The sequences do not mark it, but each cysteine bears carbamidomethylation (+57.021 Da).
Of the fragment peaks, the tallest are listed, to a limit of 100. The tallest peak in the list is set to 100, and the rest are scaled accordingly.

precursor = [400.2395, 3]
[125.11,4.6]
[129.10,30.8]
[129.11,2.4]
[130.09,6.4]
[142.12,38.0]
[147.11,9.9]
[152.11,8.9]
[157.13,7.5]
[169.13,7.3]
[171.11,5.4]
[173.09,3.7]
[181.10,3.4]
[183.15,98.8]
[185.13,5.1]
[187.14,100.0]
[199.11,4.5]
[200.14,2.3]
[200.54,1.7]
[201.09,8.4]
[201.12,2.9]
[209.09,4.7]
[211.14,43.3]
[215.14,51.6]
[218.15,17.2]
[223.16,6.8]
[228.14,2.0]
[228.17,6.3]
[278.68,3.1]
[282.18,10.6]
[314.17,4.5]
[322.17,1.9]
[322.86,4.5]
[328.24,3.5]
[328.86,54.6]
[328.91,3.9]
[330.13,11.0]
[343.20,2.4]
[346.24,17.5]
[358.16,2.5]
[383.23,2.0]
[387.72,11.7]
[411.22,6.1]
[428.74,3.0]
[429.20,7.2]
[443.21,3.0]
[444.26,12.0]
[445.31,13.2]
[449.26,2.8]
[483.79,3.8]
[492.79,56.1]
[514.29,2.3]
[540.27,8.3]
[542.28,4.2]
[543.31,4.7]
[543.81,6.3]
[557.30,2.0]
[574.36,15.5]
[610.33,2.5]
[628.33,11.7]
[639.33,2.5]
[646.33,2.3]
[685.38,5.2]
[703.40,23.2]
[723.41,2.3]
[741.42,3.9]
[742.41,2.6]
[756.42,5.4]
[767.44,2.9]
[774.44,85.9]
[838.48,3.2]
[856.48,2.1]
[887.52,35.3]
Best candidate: ITPLAEEVKAK - 0.99
PTMs: none
Chemical formula: C54H95N13O17
Error: -0.2 ppm
Backbone bonds with an ion: 10 of 10
Neutral mass: 1197.697 Da
Explained peaks: 187.14 (a2); 183.15 (int(PL-CO)); 774.44 (y7); 492.79 (y9^2); 328.86 (y9^3); 215.14 (b2); 211.14 (int(PL)); 887.52 (y8); 129.10 (y1-H2O); 703.40 (y6); 346.24 (y3); 218.15 (y2); 574.36 (y5); 445.31 (y4); 444.26 (y8^2); 387.72 (y7^2); 330.13 (int(AEE)); 282.18 (int(PLA)); 147.11 (y1); 201.09 (int(AE)); 540.27 (int(PLAEE)); 157.13 (int(LA-CO)); 429.20 (int(AEEV)); 223.16 (y4^2); 130.09 (y1-NH3); 228.17 (int(VK)); 411.22 (int(PLAE)); 171.11 (int(TP-CO)); 756.42 (y7-H2O); 685.38 (y6-H2O); 185.13 (int(LA)); 543.31 (y10^2); 314.17 (int(LAE)); 199.11 (int(TP)); 483.79 (y9-H2O^2); 173.09 (int(AE-CO)); 328.24 (y3-H2O); 181.10 (int(TP-H2O)); 278.68 (y5-H2O^2); 443.21 (int(LAEE)); 201.12 (y2-NH3); 358.16 (int(EEV)); 343.20 (y6-H2O^2); 200.14 (y2-H2O); 383.23 (int(TPLA))

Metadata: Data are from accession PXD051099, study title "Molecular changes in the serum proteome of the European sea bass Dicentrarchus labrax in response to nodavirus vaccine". The sample analysed here came from Dicentrarchus labrax. Recorded for this sample: material: blood serum. Proteolysis: trypsin. MS instrument: Orbitrap Exploris 480.